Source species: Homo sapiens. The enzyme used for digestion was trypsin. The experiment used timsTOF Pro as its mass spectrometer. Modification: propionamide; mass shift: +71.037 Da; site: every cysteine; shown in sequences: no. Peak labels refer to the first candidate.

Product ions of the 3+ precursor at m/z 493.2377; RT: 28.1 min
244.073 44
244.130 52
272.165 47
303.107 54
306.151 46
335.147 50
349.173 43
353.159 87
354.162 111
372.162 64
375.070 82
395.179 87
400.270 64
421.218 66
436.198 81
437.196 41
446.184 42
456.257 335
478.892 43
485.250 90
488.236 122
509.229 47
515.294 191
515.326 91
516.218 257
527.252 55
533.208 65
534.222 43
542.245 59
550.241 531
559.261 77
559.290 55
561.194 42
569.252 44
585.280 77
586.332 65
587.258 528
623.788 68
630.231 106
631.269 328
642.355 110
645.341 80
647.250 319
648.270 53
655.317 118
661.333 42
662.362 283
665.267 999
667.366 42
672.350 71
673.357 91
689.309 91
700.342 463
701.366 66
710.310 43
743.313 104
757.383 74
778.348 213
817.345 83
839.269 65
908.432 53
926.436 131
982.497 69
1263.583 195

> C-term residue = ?
Arginine (R).

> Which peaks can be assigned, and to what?
436.20 (y3), 550.24 (y4), 665.27 (y5), 778.35 (y6), 353.16 (b3), 516.22 (b4), 587.26 (b5), 700.34 (b6), 533.21 (y4-NH3), 335.15 (b3-H2O), 569.25 (b5-H2O), 559.26 (a5), 672.35 (a6), 485.25 (HYAL internal)

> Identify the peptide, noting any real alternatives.
SQHYALLDNSCR
P(correct): 0.99
Apparently also in the isolation window: REETDWFDKPR (3+), giving 400.27 (y3), 515.29 (y4), 631.27 (b5), 662.36 (y5), 817.35 (b6)